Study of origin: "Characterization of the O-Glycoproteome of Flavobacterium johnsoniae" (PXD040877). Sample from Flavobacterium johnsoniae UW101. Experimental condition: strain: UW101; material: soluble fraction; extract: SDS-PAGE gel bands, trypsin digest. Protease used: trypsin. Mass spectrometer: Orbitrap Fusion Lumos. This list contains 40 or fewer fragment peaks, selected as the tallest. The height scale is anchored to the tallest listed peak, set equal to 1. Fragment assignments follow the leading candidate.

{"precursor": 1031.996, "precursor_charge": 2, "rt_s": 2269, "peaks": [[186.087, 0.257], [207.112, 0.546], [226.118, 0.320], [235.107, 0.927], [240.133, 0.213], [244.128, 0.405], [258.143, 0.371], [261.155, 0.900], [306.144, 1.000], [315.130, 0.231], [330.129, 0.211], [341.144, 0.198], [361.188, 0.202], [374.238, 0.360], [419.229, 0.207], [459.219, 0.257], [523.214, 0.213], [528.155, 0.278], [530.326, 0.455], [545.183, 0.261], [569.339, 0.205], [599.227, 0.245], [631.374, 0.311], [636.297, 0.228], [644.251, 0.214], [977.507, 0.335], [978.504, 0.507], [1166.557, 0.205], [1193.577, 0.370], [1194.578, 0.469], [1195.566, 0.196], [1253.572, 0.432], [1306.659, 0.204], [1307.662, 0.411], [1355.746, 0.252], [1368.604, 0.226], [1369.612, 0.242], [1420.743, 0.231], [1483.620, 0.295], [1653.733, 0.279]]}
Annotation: [(261.155, "y2 +NK"), (374.238, "y3 +I"), (530.326, "y5 +GV"), (631.374, "y6 +T"), (977.507, "y10"), (1193.577, "y12 +TD"), (1306.659, "y13 +I"), (186.087, "b2 +AN"), (315.130, "b3 +E"), (545.183, "b5 +DD"), (644.251, "b6 +V"), (244.128, "y2-NH3"), (528.155, "b5-NH3"), (240.133, "int(TGV-H2O)"), (258.143, "int(TGV)"), (330.129, "int(DDV)"), (1194.578, "y12 13C")]
Likeliest peptide: ANEDDVLITDGTGMTGVINK
Estimated confidence: 99%
Monoisotopic mass: 2061.9888 Da
Cleavages seen: 11 of 19
From protein: Aminotransferase, class V (Fjoh_2795, A5FG50)
Protein's organism: Flavobacterium johnsoniae
Observed mass: 2061.977 Da